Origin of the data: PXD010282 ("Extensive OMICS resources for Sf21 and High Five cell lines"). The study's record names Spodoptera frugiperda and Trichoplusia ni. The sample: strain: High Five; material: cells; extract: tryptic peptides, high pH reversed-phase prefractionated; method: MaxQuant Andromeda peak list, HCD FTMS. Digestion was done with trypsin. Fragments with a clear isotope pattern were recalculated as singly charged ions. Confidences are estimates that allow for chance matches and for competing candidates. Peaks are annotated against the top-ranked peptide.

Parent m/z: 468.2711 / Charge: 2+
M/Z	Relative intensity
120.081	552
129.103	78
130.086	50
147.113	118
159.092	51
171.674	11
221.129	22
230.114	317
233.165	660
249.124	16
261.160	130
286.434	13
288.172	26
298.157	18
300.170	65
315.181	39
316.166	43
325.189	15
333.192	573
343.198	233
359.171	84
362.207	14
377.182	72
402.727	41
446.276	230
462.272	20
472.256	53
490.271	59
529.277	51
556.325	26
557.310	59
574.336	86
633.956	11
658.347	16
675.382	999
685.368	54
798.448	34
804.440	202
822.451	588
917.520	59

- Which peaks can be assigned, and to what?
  [(147.113, "y1+"), (333.192, "y2+"), (446.276, "y3+"), (574.336, "y4+"), (675.382, "y5+"), (822.451, "y6+"), (261.160, "b2+"), (362.207, "b3+"), (490.271, "b4+"), (129.103, "y1-H2O+"), (130.086, "y1-NH3+"), (315.181, "y2-H2O+"), (316.166, "y2-NH3+"), (556.325, "y4-H2O+"), (557.310, "y4-NH3+"), (804.440, "y6-H2O+"), (402.727, "y6-H2O++"), (472.256, "b4-H2O+"), (233.165, "a2+"), (462.272, "a4+"), (221.129, "FT-CO internal"), (230.114, "TQ internal"), (249.124, "FT internal"), (300.170, "IW internal"), (325.189, "TQI-H2O internal"), (343.198, "TQI internal"), (359.171, "FTQ-H2O internal"), (377.182, "FTQ internal"), (529.277, "TQIW internal"), (120.081, "imm(F)"), (159.092, "imm(W)")]

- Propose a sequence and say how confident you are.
  LFTQIWK - confident

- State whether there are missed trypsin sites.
  None were missed.

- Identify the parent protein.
  Uncharacterized protein LOC113505076 (LOC113505076, A0A7E5WT99, Trichoplusia ni), residues 1102 to 1108.